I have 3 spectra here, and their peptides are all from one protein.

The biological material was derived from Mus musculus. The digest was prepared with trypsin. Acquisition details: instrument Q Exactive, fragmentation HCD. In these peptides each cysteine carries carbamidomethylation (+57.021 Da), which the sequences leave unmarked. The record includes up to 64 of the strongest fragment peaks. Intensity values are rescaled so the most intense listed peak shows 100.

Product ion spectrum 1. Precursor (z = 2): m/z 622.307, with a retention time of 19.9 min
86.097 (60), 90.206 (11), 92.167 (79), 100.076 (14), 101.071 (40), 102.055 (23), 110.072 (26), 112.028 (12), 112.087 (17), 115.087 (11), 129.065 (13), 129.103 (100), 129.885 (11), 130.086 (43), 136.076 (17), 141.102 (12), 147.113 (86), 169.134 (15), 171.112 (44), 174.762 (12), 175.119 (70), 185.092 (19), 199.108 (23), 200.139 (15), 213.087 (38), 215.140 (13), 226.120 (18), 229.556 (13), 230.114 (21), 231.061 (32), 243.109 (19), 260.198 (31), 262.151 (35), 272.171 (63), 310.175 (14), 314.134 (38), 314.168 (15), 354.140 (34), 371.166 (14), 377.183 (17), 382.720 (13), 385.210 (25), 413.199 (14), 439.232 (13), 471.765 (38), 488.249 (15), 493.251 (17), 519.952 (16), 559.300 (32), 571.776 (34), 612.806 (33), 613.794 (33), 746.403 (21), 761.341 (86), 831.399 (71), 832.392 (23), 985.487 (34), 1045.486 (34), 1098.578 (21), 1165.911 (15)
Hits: {"TPDVTQNSEPR": "near certain, 99%"}
Assigned peaks: immonium Q 101.071; immonium E 102.055; immonium R-NH3 112.087; a2 171.112; y1 175.119; b2 199.108; y2 272.171; b3 314.134; a4 385.210; b4 413.199; y4 488.249; y10++ 571.776; precursor-NH3++ 613.794; y7 831.399; y9 1045.486

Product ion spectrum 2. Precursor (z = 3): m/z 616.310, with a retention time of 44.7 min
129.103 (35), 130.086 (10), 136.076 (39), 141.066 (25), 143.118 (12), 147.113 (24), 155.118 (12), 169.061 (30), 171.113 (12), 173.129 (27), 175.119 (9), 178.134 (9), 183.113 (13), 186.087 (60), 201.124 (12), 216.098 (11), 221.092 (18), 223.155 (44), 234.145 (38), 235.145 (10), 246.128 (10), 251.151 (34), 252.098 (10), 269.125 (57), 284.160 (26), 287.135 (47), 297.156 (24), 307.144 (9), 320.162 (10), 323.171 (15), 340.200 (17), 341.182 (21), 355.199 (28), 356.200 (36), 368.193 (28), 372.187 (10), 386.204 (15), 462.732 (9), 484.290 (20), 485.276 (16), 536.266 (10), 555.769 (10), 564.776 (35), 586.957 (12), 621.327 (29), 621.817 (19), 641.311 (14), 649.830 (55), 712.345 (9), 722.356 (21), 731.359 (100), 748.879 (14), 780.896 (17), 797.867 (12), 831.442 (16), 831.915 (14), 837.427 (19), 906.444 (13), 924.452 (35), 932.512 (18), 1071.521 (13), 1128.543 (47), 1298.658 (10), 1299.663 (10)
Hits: {"ANTVYGLGFSSEHHLSK": "near certain, 99%"}
Assigned peaks: y1-H2O 129.103; y1-NH3 130.086; immonium Y 136.076; internal-GL-CO 143.118; y1 147.113; b2-NH3 169.061; internal-GL 171.113; internal-TV-CO 173.129; internal-TV-H2O 183.113; b2 186.087; internal-TV 201.124; internal-NT 216.098; internal-YG 221.092; internal-HL-CO 223.155; y2 234.145; y2 isotope 235.145; internal-HL 251.151; b3-H2O 269.125; b3 287.135; internal-VYG 320.162; b4-H2O 368.193; b4 386.204; y8++ 462.732; y4 484.290; y9++ 536.266; y10-H2O++ 555.769; y10++ 564.776; y11++ 621.327; y12-NH3++ 641.311; y12++ 649.830; y13-H2O++ 722.356; y13++ 731.359; y14++ 780.896; y7 837.427; b9-NH3 906.444; y8 924.452; y9 1071.521; y10 1128.543; y12 1298.658; y12 isotope 1299.663

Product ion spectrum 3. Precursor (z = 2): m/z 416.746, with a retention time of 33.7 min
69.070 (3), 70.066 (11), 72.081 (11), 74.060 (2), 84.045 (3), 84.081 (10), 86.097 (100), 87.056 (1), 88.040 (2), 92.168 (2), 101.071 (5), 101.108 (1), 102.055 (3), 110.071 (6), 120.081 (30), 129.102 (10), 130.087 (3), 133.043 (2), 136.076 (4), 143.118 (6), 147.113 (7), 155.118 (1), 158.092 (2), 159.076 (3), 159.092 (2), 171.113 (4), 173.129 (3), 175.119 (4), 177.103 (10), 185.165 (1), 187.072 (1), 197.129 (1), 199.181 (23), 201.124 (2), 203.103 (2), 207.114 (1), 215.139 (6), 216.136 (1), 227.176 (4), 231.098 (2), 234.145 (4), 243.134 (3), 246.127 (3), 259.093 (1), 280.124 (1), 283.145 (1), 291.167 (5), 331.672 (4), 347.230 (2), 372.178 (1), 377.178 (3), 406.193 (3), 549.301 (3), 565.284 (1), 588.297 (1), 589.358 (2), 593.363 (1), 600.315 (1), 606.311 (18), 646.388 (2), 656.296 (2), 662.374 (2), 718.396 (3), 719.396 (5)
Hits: {"IISLDGSK": "near certain, 99%"}
Assigned peaks: immonium K-NH3 84.081; immonium L/I 86.097; immonium D 88.040; immonium K 101.108; y1-H2O 129.102; y1-NH3 130.087; y1 147.113; internal-IS-CO 173.129; a2 199.181; internal-IS 201.124; y2-H2O 216.136; b2 227.176; y2 234.145; y3 291.167; y4 406.193; y6-H2O 588.297; y6 606.311; y7 719.396

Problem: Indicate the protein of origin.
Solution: Homer protein homolog 1 (Homer1, Q9Z2Y3).

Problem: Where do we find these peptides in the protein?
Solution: IISLDGSK (47-54), ANTVYGLGFSSEHHLSK (82-98), TPDVTQNSEPR (153-163).

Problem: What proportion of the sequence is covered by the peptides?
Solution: 36 of the 366 residues, or 10%.